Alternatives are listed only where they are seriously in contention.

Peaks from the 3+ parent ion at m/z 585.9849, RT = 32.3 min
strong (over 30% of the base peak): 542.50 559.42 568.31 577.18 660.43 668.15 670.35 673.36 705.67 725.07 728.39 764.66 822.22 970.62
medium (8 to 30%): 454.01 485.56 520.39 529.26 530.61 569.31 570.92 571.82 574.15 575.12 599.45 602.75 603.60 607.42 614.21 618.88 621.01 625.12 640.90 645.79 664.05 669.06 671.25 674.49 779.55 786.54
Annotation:
ion	m/z
b9^2	542.50
y5	559.42
b5 or b10^2	599.45
y6	673.36
y6 iso1	674.49
b6	728.39
y13^2	764.66
y7	786.54
y14^2	822.22
b8	970.62
First choice: IDEKIEIEINPSDLK (0.99)
Mods: none; Chemical formula: C77H130N18O28; Monoisotopic mass: 1754.9302 Da; Matched intensity: 35%; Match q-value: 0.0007; Source protein: Peptide chain release factor 1 (prfA, Q4AAJ5); Taxon: Mesomycoplasma hyopneumoniae; Measured neutral mass: 1754.933 Da; Order not shown by the fragments: E3-E6, I7-E8, P11-K15

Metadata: Species listed for the study: Mesomycoplasma hyopneumoniae J and Mesomycoplasma hyopneumoniae 7448. Conditions of this sample: strain: 7448; treatment: control (no stress). The protease used was trypsin. MS instrument: LTQ Orbitrap Elite | fragmentation: CID. Fragments were measured at unit resolution, so match them within 0.5 m/z.